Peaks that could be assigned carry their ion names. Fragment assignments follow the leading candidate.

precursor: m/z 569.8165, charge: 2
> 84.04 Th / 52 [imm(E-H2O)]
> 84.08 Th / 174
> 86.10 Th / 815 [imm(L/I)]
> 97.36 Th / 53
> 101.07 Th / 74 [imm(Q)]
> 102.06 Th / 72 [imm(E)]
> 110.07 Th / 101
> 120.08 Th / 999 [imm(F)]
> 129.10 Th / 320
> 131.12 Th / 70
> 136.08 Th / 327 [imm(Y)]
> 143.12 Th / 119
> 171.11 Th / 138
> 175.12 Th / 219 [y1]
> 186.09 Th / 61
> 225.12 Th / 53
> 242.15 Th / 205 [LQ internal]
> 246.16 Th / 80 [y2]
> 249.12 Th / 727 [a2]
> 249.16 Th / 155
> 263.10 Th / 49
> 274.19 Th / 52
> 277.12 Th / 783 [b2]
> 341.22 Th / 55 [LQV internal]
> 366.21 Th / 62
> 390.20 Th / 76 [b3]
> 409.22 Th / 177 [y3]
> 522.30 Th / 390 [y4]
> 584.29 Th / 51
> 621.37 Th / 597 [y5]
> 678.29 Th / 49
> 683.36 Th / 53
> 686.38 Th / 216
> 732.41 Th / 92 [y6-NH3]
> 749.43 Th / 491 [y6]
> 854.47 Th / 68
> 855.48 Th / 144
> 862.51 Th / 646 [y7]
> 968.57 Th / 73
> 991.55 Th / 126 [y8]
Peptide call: FELQVLYAR
Chance of being right: 99%
Formula: C54H83N13O14; Precursor mass error: +0.2 ppm; Bond coverage: 8 of 8; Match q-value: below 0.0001; Protein match: Nicotinate phosphoribosyltransferase (pncB, A1B0C0); Residues: 164-172; Taxon: Paracoccus denitrificans

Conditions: Sample source (organism): Paracoccus denitrificans SD1. Experimental condition: material: cells. Protein digestion was performed with trypsin. Instrument and fragmentation method: Orbitrap Exploris 480, HCD.